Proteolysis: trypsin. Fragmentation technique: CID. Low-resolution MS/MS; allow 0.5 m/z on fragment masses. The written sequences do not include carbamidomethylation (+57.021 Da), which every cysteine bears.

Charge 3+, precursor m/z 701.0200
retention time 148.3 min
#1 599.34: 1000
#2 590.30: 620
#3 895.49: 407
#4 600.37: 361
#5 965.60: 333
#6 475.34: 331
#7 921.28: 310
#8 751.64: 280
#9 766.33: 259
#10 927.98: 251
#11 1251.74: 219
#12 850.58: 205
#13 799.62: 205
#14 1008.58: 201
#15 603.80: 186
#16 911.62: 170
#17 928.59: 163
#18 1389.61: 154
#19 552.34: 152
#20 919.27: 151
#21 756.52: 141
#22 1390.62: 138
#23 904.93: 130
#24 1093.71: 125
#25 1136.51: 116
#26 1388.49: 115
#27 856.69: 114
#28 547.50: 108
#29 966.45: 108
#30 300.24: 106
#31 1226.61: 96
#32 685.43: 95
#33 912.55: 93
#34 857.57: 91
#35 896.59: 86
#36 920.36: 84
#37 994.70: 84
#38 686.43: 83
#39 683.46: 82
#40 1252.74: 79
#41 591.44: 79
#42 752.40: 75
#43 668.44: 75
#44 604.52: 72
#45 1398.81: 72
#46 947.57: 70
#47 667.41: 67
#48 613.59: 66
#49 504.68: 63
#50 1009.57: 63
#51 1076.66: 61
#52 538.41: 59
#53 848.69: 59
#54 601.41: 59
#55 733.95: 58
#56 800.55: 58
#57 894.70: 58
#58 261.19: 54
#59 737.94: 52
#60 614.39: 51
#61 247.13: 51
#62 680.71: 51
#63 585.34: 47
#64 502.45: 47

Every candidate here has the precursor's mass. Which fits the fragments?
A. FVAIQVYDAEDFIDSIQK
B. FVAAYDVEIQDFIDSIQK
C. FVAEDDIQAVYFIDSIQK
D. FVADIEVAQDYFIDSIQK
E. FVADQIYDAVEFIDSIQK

Candidate B.

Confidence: firm
Peak annotations: 247.13 is b2 | 300.24 is b3-H2O | 475.34 is y4 | 538.41 is y9-H2O^2 | 547.50 is y9^2 | 552.34 is b5 | 590.30 is y5 | 591.44 is y5 13C | 603.80 is y10^2 | 667.41 is b6 | 668.44 is y11^2 | 685.43 is y6-H2O | 756.52 is b13^2 | 766.33 is b7 or y13-H2O^2 | 850.58 is y7 | 895.49 is b8 | 896.59 is b8 13C | 904.93 is b16-H2O^2 | 927.98 is y16^2 | 947.57 is y8-H2O | 965.60 is y8 | 966.45 is y8 13C | 1008.58 is b9 | 1009.57 is b9 13C | 1076.66 is y9-NH3 | 1093.71 is y9 | 1136.51 is b10 | 1251.74 is b11 | 1252.74 is b11 13C | 1398.81 is b12